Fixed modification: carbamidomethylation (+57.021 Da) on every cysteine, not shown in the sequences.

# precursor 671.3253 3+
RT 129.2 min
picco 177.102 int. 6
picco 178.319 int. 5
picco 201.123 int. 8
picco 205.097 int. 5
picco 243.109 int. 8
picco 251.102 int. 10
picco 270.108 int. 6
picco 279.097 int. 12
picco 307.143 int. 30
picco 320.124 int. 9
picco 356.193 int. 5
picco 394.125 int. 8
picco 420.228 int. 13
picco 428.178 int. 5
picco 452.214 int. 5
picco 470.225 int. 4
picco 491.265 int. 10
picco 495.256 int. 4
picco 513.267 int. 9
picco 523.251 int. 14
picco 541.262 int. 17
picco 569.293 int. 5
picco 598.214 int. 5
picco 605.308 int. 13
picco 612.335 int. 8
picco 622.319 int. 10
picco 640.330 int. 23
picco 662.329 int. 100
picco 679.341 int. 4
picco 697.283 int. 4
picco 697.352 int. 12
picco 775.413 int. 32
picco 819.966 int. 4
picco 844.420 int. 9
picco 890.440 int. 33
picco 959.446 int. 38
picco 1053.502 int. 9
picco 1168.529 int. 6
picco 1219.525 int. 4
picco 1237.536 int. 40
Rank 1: APDGSIVGFDYDIGNALCK (confidence 90%)
Molecular formula: C88H134N22O30S | Error: +9.1 ppm | Matched intensity: 95% | Bonds covered: 13 of 18 | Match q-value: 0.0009 | Measured neutral mass: 2010.954 Da
Annotated peaks: 307.143 is y2, 420.228 is y3, 491.265 is y4, 605.308 is y5, 662.329 is y6, 775.413 is y7, 890.440 is y8, 1053.502 is y9, 1168.529 is y10, 428.178 is b5, 541.262 is b6, 640.330 is b7, 697.352 is b8, 844.420 is b9, 959.446 is b10, 1237.536 is b12, 523.251 is b6-H2O, 622.319 is b7-H2O, 679.341 is b8-H2O, 1219.525 is b12-H2O, 513.267 is a6, 612.335 is a7, 177.102 is internal-GF-CO, 201.123 is internal-SI, 205.097 is internal-GF, 243.109 is internal-GNA, 251.102 is internal-DY-CO, 270.108 is internal-PDG, 279.097 is internal-DY, 320.124 is internal-GFD, 356.193 is internal-IGNA, 394.125 is internal-DYD, 470.225 is internal-PDGSI, 569.293 is internal-PDGSIV

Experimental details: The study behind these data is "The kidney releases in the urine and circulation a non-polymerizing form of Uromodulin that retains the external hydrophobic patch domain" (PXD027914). Conditions of this sample: organism: Homo sapiens; method: Orbitrap Fusion Lumos, trypsin digest, EThcD. Proteins were cut into peptides with trypsin. Fragmentation technique: HCD.